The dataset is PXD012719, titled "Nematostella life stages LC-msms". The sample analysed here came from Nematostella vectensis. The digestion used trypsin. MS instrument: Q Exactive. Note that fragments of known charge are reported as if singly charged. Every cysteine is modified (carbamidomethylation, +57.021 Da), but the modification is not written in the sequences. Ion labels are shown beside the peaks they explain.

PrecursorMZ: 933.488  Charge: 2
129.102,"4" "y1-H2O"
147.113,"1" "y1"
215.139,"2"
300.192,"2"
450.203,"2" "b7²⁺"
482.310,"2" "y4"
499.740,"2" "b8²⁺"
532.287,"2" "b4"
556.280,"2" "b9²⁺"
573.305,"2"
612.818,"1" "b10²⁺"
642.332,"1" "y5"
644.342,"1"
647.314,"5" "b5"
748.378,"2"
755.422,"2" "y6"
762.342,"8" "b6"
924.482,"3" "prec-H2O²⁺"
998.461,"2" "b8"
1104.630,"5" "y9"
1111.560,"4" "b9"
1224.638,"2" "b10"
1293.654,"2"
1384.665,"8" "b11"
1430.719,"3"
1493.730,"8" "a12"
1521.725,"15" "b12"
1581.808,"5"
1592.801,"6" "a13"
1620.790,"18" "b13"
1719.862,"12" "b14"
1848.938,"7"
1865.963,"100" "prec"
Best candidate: FRLDDDHVILCHVVK, probability 0.99
Monoisotopic mass: 1864.9618 Da | Bond coverage: 11 of 14 | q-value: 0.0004 | Protein: UspA domain-containing protein (NEMVEDRAFT_v1g237410, A7SPH1) | Species: Nematostella vectensis | Measured neutral mass: 1864.961 Da | Order taken from the database: F1-D4